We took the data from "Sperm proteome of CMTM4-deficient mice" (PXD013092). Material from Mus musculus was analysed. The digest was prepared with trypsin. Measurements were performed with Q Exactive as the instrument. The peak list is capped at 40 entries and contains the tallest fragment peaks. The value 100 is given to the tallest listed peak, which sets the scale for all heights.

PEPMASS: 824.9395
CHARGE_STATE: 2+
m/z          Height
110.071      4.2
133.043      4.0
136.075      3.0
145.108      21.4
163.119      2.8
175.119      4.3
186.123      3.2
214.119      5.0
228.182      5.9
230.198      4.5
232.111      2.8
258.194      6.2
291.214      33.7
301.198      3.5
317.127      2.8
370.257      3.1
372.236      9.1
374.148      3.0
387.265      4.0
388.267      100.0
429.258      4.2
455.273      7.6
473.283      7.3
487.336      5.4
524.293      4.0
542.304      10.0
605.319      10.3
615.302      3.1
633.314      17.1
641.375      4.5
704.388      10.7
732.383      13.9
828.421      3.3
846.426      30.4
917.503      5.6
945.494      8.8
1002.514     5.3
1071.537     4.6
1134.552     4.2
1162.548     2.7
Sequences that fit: {"[iTRAQ4plex]-LGGTC[Carbamidomethyl]VNVGC[Carbamidomethyl]VPK[iTRAQ4plex]": "99%"}
Formula: C64[13C]6H121N19[15N]2O20S2; Theoretical neutral mass: 1647.8680 Da; Precursor error: -2.2 ppm; Share of listed intensity explained: 85%; Bond coverage: 11 of 12; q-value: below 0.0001; Protein's organism: Mus musculus; Measured neutral mass: 1647.864 Da; Residues the ladder does not order: none
Matched peaks:
  388.27 y2+
  291.21 y1+
  846.43 b7+
  145.11 whole tag
  633.31 b5+
  732.38 b6+
  704.39 y5+
  605.32 a5+
  372.24 b3+
  945.49 b8+
  455.27 b4-H2O+
  473.28 b4+
  258.19 b1+
  917.50 y7+
  487.34 y3+
  1002.51 b9+
  214.12 int VN
  230.20 a1+
  1134.55 a10+
  133.04 C(cam) immonium
  828.42 b7-H2O+
  186.12 int VN-CO
  615.30 b5-H2O+
  370.26 y2-H2O+
  374.15 int C[Carbamidomethyl]VN
  317.13 int VGC[Carbamidomethyl]
  1162.55 b10+